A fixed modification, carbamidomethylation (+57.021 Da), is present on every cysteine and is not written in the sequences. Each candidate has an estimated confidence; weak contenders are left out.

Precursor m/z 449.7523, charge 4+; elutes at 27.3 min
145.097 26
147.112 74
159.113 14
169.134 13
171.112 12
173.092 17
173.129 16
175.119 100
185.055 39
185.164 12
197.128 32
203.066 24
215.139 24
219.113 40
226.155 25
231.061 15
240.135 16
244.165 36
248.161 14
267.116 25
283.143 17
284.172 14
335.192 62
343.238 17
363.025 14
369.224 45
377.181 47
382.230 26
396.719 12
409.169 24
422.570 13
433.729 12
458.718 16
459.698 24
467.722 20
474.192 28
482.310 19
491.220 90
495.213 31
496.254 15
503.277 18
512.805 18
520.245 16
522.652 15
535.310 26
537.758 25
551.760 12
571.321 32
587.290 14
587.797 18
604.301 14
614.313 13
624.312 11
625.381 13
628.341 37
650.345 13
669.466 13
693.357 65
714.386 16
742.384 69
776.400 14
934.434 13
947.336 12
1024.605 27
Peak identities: y1 147.112, y3 343.238, y6 669.466, y9 1024.605, y9++ 512.805, y11++ 625.381, y14+++ 522.652, b2 231.061, a2 203.066
Suggested sequence: DDSTKPKPEEVVKPVK
Certainty: 0.85
Formula: C79H134N20O27 | Mass error: +4.1 ppm | Matched intensity: 13% | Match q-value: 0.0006 | Protein match: BRO1 domain-containing protein BROX (BROX, A0A6J2EBR3) | Protein's organism: Zalophus californianus | Observed mass: 1794.980 Da | Stretches of unproven order: S3-K5, P6-K7, P8-E10, V11-K13, P14-V15

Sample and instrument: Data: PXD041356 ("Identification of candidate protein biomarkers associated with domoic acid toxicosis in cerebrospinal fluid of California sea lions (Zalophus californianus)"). The sample is from Zalophus californianus. Experimental condition: material: cerebrospinal fluid; setting: stranded animals in rehabilitation, collected post-mortem. The proteins had been digested by trypsin. Measured on Orbitrap Fusion Lumos.